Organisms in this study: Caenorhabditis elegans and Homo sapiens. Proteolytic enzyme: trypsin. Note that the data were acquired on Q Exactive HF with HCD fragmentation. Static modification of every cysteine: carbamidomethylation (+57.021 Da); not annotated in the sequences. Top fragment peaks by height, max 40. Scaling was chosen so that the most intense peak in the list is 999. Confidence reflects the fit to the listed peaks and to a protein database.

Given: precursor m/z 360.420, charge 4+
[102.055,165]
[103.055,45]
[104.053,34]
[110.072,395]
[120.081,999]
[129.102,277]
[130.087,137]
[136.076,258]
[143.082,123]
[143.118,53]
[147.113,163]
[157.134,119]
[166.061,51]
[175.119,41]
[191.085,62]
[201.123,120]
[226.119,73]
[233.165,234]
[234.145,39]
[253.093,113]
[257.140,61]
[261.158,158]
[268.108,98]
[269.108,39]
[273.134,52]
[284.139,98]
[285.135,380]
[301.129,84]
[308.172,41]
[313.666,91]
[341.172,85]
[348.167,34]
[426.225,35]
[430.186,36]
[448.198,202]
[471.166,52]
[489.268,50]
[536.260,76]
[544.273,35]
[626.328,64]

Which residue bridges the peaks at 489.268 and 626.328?
The residue mass of histidine (H) is 137.059, which matches the gap of 137.060.

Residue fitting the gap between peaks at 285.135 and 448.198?
The gap is 163.063, which matches tyrosine (Y), residue mass 163.063.

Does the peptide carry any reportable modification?
No.

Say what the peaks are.
147.113 y1 +K; 261.158 y2 +N; 489.268 y4 +DL; 626.328 y5 +H; 313.666 y5(2+); 285.135 b2 +FH; 448.198 b3 +Y; 129.102 y1-H2O; 130.087 y1-NH3; 430.186 b3-H2O; 257.140 a2; 253.093 int(HD); 269.108 int(MH); 273.134 int(HY-CO); 301.129 int(HY); 471.166 int(SMHD); 104.053 Imm-M; 110.072 Imm-H; 120.081 Imm-F; 136.076 Imm-Y

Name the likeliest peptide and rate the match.
FHYFSMHDLNK [secure]